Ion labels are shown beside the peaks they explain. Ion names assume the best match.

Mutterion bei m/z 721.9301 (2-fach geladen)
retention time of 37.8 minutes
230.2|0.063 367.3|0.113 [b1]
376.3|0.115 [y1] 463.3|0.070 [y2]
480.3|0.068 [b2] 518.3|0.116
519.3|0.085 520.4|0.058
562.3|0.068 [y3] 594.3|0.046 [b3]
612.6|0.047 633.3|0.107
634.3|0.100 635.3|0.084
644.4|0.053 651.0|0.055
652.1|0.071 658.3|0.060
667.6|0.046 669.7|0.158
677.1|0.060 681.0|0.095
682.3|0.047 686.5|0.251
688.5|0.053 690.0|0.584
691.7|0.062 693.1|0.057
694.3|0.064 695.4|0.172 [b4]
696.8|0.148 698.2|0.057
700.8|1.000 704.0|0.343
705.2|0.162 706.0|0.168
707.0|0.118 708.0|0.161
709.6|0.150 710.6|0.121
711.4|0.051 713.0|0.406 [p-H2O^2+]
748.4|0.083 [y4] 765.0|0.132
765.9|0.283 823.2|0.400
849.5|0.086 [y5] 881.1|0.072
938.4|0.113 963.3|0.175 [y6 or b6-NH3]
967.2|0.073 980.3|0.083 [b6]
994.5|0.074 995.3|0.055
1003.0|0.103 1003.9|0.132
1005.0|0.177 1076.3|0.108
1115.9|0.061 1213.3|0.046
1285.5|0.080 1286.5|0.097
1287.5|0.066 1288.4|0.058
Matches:
  [TMT6plex]-HINTWVSK[TMT6plex] [very strong, 99%]
PTMs: a TMT 6/10/11-plex tag on the N-terminus and a TMT 6/10/11-plex tag on K8 | Precursor error: +0.6 ppm | Bond coverage: 7 of 7 | Residues whose order the peaks leave open: none

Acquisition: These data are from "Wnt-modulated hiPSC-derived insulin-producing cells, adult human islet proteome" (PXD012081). Derived from Homo sapiens. Sample conditions: run type: fraction series; material: hiPSC-derived pancreatic endocrine cells and adult pancreatic islets (mixed in TMT pool); extract: basic pH reversed-phase peptide fraction. Protease: trypsin. These are CID spectra acquired on Orbitrap Fusion. The fragment scans are low resolution (about ±0.5 m/z).